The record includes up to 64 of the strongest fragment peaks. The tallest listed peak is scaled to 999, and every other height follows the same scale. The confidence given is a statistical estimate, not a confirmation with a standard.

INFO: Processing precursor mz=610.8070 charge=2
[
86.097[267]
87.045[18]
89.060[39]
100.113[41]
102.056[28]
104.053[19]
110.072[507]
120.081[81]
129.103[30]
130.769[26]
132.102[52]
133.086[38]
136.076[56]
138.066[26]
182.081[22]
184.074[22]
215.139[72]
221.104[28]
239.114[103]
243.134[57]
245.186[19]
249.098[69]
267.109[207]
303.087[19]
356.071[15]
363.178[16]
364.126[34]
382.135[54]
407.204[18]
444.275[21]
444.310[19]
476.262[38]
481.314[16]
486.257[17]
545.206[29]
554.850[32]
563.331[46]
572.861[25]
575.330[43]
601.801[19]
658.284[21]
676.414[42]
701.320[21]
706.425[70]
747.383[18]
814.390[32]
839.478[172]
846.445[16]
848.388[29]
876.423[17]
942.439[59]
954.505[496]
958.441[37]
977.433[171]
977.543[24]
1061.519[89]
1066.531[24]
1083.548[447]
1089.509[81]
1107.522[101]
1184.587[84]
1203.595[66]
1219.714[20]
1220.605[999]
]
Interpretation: HEDYIRQFL, 0.99
Modifications: none
Elemental formula: C56H81N15O16
Precursor mass error: +0.7 ppm
Backbone bonds with an ion: 8 of 8
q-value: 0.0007
Order taken from the database: none
Marked peaks: 86.097 -> immonium L/I; 102.056 -> immonium E; 110.072 -> immonium H; 120.081 -> immonium F; 132.102 -> y1+; 136.076 -> immonium Y; 239.114 -> a2+; 249.098 -> b2-H2O+; 267.109 -> b2+; 364.126 -> b3-H2O+; 382.135 -> b3+; 563.331 -> y4+; 601.801 -> parent-H2O++; 658.284 -> b5+; 676.414 -> y5+; 814.390 -> b6+; 839.478 -> y6+; 942.439 -> b7+; 954.505 -> y7+; 1061.519 -> a8+; 1066.531 -> y8-NH3+; 1083.548 -> y8+; 1089.509 -> b8+; 1220.605 -> parent+
Probable co-eluting peptide: IEDGVPQHLVL [z=2] - 243.134 -> b2+; 481.314 -> y4+; 706.425 -> y6+; 876.423 -> b8+; 977.543 -> y9+

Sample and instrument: The sample under study is from Homo sapiens. Experimental condition: material: lung tumor tissue; clinical group: non-small cell lung carcinoma; extract: MHC class I immunoprecipitation (W6/32), eluted peptides. Undigested sample; no protease applied. Data were collected on orbitrap.